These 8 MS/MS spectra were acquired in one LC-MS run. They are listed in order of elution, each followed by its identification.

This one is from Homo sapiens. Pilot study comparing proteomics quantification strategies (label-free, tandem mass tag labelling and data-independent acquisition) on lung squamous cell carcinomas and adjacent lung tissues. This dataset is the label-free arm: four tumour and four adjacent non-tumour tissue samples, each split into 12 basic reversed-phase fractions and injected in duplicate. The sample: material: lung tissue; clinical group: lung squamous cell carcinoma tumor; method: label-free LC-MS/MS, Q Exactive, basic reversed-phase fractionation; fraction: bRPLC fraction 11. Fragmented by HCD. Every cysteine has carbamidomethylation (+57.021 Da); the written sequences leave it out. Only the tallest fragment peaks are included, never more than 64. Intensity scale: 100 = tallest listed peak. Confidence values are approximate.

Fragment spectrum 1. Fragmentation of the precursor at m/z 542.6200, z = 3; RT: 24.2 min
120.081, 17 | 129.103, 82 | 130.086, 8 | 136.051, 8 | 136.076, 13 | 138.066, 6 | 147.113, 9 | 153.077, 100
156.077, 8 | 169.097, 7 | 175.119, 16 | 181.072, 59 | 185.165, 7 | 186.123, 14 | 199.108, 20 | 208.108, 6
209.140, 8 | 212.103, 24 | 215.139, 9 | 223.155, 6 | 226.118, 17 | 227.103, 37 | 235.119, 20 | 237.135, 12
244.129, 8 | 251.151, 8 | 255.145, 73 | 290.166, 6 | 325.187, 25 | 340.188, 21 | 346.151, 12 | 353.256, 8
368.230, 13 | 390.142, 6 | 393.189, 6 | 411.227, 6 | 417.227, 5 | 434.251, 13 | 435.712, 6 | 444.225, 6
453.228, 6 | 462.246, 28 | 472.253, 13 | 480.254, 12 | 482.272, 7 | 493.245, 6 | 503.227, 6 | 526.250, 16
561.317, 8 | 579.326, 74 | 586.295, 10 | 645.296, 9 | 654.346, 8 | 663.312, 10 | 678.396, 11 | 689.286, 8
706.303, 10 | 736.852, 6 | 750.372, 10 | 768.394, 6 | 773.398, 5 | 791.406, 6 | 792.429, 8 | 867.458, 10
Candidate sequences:
* [Carbamyl]-HPELADKNVPNLHV [highly likely, 85%]
* HPELADK[Carbamyl]NVPNLHV [less likely, 10%]
Same sequence; the site is what is uncertain.
PTMs: carbamylation on the N-terminus
Measured neutral mass: 1624.838 Da
Explained peaks for the leading candidate:
a1	153.077
b1	181.072
y2-H2O	237.135
y2	255.145
y5^2+	290.166
internal-PNL	325.187
internal-PEL	340.188
y3	368.230
internal-PELA	411.227
internal-PNLH	462.246
y4	482.272
internal-PELAD	526.250
y5	579.326
internal-PELADK	654.346
y6	678.396

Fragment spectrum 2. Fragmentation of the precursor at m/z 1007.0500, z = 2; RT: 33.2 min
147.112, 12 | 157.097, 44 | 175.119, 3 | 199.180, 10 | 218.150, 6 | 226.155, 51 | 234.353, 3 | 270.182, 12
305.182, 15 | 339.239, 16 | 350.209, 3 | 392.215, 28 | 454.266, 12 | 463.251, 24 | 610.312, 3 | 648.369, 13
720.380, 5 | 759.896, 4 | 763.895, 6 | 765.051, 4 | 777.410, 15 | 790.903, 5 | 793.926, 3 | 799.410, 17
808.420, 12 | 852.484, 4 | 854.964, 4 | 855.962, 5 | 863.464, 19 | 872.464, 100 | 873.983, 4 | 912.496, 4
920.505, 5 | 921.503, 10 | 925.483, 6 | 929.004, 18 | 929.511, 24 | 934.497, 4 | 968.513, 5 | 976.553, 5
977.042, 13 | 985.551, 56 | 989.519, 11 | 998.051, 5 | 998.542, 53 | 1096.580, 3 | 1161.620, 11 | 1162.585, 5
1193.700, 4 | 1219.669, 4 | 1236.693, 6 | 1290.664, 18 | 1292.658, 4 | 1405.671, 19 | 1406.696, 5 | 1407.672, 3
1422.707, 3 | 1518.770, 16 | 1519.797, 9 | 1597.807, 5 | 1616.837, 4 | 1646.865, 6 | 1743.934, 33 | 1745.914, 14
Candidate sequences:
* [Carbamyl]-LLPKLDELRDEGKASSAK [almost certain, 99%]
PTMs: carbamylation on the N-terminus
Protein match: Albumin (ALB, P02768)
Measured neutral mass: 2012.085 Da
Explained peaks:
y1	147.112
b1	157.097
y2	218.150
internal-PK	226.155
b2	270.182
y3	305.182
a3	339.239
y4	392.215
internal-PKLD	454.266
y5	463.251
y7	648.369
y14^2+	759.896
y8	777.410
b7	852.484
b15^2+	854.964
y16-H2O^2+	863.464
y16^2+	872.464
y17-NH3^2+	920.505
b17-NH3^2+	925.483
y17^2+	929.004
y17^2+ 13C	929.511
parent-H2O^2+	998.051
parent-NH3^2+	998.542
y11	1161.620
b10-NH3	1219.669
b10	1236.693
y12	1290.664
y13	1405.671
y14	1518.770
y15	1646.865
y16	1743.934

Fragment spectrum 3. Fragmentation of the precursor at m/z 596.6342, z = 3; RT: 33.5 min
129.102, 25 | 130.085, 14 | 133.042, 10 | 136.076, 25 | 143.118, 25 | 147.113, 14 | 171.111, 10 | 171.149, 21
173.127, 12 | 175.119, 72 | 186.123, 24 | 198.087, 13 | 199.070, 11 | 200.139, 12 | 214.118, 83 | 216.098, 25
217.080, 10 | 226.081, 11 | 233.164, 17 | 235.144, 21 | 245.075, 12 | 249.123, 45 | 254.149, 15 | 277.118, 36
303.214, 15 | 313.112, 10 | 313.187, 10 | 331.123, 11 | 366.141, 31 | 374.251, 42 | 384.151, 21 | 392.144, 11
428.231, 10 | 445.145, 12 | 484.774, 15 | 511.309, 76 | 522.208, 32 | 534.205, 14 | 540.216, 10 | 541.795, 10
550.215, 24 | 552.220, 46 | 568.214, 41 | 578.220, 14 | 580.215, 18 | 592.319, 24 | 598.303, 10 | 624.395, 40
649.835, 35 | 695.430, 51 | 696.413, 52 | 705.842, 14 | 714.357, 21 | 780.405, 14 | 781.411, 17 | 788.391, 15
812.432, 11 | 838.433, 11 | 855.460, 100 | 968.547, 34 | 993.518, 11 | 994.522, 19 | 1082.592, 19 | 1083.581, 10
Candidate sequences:
* [Carbamyl]-GLFEDTNLCAIHAKR [almost certain, 99%]
PTMs: carbamylation on the N-terminus
Measured neutral mass: 1786.881 Da
Explained peaks:
immonium C(cam)	133.042
y1	175.119
a2	186.123
internal-TN-H2O	198.087
internal-DT-H2O	199.070
internal-AK	200.139
b2	214.118
internal-TN	216.098
internal-DT	217.080
internal-ED	245.075
internal-FE-CO	249.123
internal-FE	277.118
y2	303.214
internal-DTN-H2O	313.112
internal-DTN	331.123
y3	374.251
internal-FED	392.144
y7^2+	428.231
y8^2+	484.774
y4	511.309
y9^2+	541.795
y10^2+	592.319
y5	624.395
y11^2+	649.835
y6	695.430
y12-NH3^2+	705.842
y12^2+	714.357
y7-NH3	838.433
y7	855.460
y8	968.547
y9	1082.592

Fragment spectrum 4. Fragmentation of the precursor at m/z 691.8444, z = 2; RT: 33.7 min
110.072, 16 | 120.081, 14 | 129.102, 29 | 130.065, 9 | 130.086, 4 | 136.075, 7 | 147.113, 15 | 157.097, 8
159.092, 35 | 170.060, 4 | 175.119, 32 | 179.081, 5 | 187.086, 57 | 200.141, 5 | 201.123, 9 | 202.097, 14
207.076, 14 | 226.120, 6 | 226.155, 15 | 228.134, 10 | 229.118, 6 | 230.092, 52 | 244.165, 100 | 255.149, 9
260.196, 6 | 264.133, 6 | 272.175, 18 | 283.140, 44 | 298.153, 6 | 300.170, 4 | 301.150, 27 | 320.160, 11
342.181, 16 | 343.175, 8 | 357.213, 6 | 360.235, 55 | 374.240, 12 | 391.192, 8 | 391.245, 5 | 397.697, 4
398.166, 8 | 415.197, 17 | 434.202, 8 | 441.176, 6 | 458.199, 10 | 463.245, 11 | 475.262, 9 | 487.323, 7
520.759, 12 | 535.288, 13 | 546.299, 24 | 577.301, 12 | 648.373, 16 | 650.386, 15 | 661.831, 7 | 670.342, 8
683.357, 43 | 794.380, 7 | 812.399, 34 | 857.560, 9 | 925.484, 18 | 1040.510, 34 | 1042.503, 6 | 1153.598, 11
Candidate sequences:
* [Carbamyl]-WLDIEHADGKR [almost certain, 99%]
PTMs: carbamylation on the N-terminus
Protein match: Neutral alpha-glucosidase AB (GANAB, Q14697)
Measured neutral mass: 1381.674 Da
Explained peaks:
immonium H	110.072
immonium W	159.092
y1	175.119
internal-LD-CO	201.123
a1	202.097
internal-LD	229.118
b1	230.092
internal-DGK	301.150
y6^2+	342.181
b2	343.175
y3	360.235
y7-H2O^2+	397.697
b3	458.199
y8^2+	463.245
y4	475.262
y9^2+	520.759
y5	546.299
y10^2+	577.301
y6	683.357
y7	812.399
y8	925.484
y9	1040.510
y10	1153.598

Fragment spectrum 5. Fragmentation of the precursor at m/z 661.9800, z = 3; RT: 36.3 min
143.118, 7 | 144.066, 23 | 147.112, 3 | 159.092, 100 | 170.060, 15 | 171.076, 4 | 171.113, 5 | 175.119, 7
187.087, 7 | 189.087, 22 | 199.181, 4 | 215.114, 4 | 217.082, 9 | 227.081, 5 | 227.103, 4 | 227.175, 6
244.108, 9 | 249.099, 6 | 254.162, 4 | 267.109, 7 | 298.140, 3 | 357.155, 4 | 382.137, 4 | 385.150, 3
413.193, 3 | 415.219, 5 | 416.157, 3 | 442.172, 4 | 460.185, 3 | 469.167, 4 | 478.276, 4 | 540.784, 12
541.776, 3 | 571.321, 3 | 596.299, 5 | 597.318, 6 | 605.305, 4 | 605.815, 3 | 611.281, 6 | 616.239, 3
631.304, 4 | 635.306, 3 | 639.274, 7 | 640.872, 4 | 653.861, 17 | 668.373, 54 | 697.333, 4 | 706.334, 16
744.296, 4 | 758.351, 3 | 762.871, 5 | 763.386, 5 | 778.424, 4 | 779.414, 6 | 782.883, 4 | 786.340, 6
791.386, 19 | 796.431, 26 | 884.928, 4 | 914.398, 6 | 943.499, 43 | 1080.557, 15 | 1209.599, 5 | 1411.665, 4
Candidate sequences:
* DTWGLSDEHFQPRPEAV [almost certain, 99%]
PTMs: none
Protein match: Cartilage-associated protein (CRTAP, O75718)
Measured neutral mass: 1982.918 Da
Explained peaks:
immonium W	159.092
y2-H2O	171.113
a2	189.087
b2	217.082
internal-PE	227.103
internal-WG	244.108
internal-EH-H2O	249.099
internal-PR	254.162
internal-EH	267.109
internal-PEA	298.140
internal-DEH	382.137
b3-H2O	385.150
internal-HFQ	413.193
y4	415.219
b4-H2O	442.172
b4	460.185
internal-SDEH	469.167
y9^2+	540.784
y5	571.321
y10-H2O^2+	596.299
y10^2+	605.305
y6	668.373
y12-H2O^2+	697.333
y12^2+	706.334
y13^2+	762.871
y7-H2O	778.424
y14^2+	791.386
y7	796.431
y8	943.499
y9	1080.557
y10	1209.599
y12	1411.665

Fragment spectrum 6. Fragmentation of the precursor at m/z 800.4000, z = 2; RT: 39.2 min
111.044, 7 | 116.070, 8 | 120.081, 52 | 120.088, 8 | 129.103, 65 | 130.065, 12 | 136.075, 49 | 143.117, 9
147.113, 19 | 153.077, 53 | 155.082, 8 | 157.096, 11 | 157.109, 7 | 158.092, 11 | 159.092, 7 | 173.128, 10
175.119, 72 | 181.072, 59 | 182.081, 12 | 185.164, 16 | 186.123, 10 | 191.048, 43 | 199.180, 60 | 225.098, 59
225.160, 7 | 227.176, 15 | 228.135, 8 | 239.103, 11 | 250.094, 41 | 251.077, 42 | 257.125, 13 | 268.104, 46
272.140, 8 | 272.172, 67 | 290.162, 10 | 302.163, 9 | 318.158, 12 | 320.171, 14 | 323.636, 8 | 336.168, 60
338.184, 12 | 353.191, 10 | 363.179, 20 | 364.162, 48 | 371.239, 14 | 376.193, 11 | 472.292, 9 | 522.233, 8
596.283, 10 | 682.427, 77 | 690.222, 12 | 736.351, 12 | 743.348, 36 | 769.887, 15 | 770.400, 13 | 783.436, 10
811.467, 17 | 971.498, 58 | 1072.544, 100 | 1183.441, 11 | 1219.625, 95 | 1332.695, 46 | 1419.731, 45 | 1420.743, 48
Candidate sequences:
* [Carbamyl]-HSLFTCEPITVPR [almost certain, 99%]
PTMs: carbamylation on the N-terminus
Protein match: Frizzled-6 (FZD6, O60353)
Measured neutral mass: 1598.785 Da
Explained peaks:
immonium F	120.081
a1	153.077
y1-H2O	157.109
y1-NH3	158.092
y1	175.119
b1	181.072
b2-H2O	250.094
b2	268.104
y2	272.172
a3	353.191
b3-H2O	363.179
y3	371.239
y4	472.292
y6	682.427
y7	811.467
y8	971.498
y9	1072.544
y10	1219.625
y11	1332.695
y12	1419.731
y12 13C	1420.743

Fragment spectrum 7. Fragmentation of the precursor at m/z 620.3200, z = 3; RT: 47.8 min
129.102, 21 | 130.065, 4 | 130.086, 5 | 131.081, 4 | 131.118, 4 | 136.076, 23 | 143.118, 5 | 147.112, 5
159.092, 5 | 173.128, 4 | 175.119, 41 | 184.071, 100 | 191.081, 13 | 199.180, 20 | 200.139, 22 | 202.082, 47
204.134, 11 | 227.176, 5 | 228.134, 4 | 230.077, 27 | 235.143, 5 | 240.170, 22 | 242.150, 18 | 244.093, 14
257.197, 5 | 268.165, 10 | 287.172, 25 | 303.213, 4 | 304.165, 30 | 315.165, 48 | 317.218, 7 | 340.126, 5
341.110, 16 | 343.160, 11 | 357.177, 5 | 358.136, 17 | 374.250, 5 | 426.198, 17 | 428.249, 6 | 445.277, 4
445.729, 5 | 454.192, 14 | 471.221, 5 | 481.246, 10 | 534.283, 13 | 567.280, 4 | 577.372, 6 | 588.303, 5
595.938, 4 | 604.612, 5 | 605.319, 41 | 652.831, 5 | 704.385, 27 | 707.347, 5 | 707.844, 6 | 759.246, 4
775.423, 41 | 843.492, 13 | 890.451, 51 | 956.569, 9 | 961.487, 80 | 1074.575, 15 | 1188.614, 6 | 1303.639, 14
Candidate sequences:
* [Carbamyl]-SALLQDNIADAVACAKR [almost certain, 99%]
PTMs: carbamylation on the N-terminus
Protein match: Lysozyme C (LYZ, P61626)
Measured neutral mass: 1857.938 Da
Explained peaks:
y1	175.119
b2-H2O	184.071
internal-LL-CO	199.180
internal-AK	200.139
b2	202.082
internal-LL	227.176
internal-NI	228.134
internal-DN	230.077
internal-LQ	242.150
internal-QD	244.093
a3	287.172
y2	303.213
b3	315.165
internal-DNI	343.160
internal-LQD	357.177
internal-QDN	358.136
y3	374.250
b4	428.249
y8^2+	445.729
internal-LQDN	471.221
y9^2+	481.246
y4	534.283
y5	605.319
y6	704.385
y13-H2O^2+	707.347
y13-NH3^2+	707.844
y7	775.423
y8	890.451
y9	961.487
y10	1074.575
y11	1188.614
y12	1303.639

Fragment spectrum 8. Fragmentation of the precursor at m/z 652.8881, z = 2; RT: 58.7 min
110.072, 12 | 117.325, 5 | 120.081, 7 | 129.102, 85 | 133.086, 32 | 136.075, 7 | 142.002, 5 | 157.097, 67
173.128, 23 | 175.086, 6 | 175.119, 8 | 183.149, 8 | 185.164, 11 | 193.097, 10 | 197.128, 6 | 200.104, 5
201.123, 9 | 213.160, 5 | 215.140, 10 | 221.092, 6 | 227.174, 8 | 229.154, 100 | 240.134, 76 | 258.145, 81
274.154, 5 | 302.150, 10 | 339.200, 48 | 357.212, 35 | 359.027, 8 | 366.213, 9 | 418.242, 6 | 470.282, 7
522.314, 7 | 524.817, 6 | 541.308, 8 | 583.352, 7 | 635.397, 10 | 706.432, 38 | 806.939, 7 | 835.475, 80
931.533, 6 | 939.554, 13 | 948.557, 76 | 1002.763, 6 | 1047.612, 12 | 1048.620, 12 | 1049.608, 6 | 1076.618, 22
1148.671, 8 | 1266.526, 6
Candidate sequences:
* [Carbamyl]-ITVLEALRHPI [almost certain, 99%]
PTMs: carbamylation on the N-terminus
Measured neutral mass: 1303.762 Da
Explained peaks:
immonium H	110.072
a1	129.102
b1	157.097
internal-TV-CO	173.128
internal-VL-CO	185.164
internal-TV	201.123
internal-VL	213.160
y2	229.154
b2-H2O	240.134
b2	258.145
b3-H2O	339.200
b3	357.212
y3	366.213
y7^2+	418.242
b8^2+	470.282
y4	522.314
y5	635.397
y6	706.432
y7	835.475
y8-NH3	931.533
b8	939.554
y8	948.557
a9	1048.620
b9	1076.618
y10	1148.671